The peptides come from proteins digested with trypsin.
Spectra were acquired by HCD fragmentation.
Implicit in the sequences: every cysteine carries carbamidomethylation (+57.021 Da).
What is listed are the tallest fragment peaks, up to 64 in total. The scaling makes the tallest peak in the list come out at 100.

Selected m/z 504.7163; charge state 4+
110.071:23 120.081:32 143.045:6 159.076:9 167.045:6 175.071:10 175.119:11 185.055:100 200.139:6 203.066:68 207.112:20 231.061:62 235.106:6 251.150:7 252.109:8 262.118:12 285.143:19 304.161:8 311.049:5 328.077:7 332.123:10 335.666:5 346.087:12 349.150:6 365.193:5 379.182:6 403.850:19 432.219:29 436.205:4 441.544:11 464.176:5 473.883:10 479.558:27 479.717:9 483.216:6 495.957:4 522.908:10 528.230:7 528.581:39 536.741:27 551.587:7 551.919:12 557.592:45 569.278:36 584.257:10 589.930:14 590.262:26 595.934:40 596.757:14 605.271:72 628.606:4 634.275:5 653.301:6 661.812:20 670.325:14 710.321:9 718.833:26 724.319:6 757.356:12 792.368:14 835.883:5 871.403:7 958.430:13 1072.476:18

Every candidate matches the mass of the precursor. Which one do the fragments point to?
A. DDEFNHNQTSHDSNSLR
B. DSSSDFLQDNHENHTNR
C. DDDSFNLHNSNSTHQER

C

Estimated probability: 99%
Matched peaks: y1 175.119, y2 304.161, y3 432.219, y4 569.278, y4++ 285.143, y5 670.325, y5++ 335.666, y6 757.356, y6++ 379.182, y7 871.403, y7++ 436.205, y8 958.430, y8++ 479.717, y9 1072.476, y9++ 536.741, y10++ 605.271, y10+++ 403.850, y11++ 661.812, y11+++ 441.544, y12++ 718.833, y12+++ 479.558, y13++ 792.368, y13+++ 528.581, y14++ 835.883, y14+++ 557.592, y15+++ 595.934, y16+++ 634.275, b2 231.061, b3 346.087, y5-NH3 653.301, y9-NH3++ 528.230, y10-NH3++ 596.757, y12-NH3++ 710.321, b3-H2O 328.077, b8-NH3++ 464.176, a2 203.066, int. SF-CO 207.112, int. SF 235.106, int. LH 251.150, int. HN 252.109, int. FN 262.118, int. SFN 349.150, int. NLH 365.193, Imm-H 110.071, Imm-F 120.081